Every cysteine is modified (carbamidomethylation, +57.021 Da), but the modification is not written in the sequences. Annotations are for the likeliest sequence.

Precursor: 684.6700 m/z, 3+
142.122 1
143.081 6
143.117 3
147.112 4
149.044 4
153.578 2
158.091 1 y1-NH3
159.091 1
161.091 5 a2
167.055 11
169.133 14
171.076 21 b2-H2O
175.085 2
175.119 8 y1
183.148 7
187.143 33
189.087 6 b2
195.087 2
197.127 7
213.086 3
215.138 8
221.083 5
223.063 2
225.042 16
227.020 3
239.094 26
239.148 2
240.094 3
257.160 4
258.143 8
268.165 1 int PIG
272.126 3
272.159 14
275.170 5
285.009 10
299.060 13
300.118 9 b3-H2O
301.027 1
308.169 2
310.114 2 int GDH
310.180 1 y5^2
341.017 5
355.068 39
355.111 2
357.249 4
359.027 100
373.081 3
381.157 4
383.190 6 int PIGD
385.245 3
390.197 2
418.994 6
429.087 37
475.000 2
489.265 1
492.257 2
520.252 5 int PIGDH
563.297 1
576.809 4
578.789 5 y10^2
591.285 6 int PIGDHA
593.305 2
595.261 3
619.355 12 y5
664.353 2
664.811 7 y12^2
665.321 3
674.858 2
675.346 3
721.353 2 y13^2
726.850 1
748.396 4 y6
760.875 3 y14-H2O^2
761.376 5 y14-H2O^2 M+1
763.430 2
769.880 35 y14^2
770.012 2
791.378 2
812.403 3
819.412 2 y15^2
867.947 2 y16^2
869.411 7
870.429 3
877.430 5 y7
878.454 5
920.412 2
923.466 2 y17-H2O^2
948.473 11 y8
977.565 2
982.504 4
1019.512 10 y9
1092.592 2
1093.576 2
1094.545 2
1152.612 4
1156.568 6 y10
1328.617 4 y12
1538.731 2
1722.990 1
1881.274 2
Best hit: STEPVPIGDHAAEEPSFIR (prob. 0.99)
Modifications: none | Precursor mass error: -3.8 ppm | Intensity explained: 27% | Bonds covered: 13 of 18 | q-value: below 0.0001
Probably mixed in: TIGLIGHWVDQK, 2+, precursor 683.87. Ions: y1 147.112, b2 215.138, b3 272.159, y2 275.170, b4 385.245, y3 390.197, y4 489.265, y5 675.346, y6 812.403, y8 982.504, y10 1152.612

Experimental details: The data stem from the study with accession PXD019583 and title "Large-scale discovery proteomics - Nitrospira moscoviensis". The sample material stems from Nitrospira moscoviensis. Sample details: run type: fraction series; strain: M-1; genome: NZ_CP011801.1; material: cells; medium: NOB mineral salts medium with nitrite; setting: membrane bioreactor, steady state; extract: soluble protein fraction, high pH reversed-phase fractionated; fraction: high pH fraction 8. Protease: trypsin. Spectra were acquired on Q Exactive.